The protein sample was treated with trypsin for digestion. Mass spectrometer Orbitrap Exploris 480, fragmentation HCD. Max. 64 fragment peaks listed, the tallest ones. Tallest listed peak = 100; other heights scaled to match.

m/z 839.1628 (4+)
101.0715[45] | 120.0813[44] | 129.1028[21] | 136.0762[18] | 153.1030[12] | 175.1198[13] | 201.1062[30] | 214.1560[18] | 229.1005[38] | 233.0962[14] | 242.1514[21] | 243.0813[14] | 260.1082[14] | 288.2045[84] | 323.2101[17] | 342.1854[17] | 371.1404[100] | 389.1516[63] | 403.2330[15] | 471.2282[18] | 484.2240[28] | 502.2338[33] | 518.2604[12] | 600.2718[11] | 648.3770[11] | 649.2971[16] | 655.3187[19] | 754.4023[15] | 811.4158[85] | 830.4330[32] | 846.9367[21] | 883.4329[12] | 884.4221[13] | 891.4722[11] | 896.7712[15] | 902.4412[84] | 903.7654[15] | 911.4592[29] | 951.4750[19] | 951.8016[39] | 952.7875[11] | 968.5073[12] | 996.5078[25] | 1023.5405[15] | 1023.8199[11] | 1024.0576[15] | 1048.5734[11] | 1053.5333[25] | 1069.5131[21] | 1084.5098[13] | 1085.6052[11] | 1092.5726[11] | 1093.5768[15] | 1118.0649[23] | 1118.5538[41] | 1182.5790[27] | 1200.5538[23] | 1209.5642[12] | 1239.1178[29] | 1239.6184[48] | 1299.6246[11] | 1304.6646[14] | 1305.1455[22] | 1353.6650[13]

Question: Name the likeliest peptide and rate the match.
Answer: EMQLFPMLEENGIEAPPKVMWEVHDDIR, probability 0.99

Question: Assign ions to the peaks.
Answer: imm Q at 101.07, imm F at 120.08, y1+ at 175.12, internal PM-CO at 201.11, internal QL-CO at 214.16, internal PM at 229.10, a2+ at 233.10, internal QL at 242.15, b2-H2O+ at 243.08, internal MQ at 260.11, y2+ at 288.20, internal PPK at 323.21, internal PML at 342.19, b3-H2O+ at 371.14, b3+ at 389.15, y3+ at 403.23, internal PMLE at 471.23, b4-H2O+ at 484.22, b4+ at 502.23, y4+ at 518.26, internal PMLEE at 600.27, y5+ at 655.32, y13++ at 811.42, y14++ at 846.94, y7+ at 883.43, y23+++ at 902.44, y15++ at 911.46, y24+++ at 951.48, y24+++ 13C at 951.80, y17++ at 996.51, y18++ at 1053.53, y8+ at 1069.51, y20++ at 1182.58, y9+ at 1200.55, y21++ at 1239.12, y21++ 13C at 1239.62, y10+ at 1299.62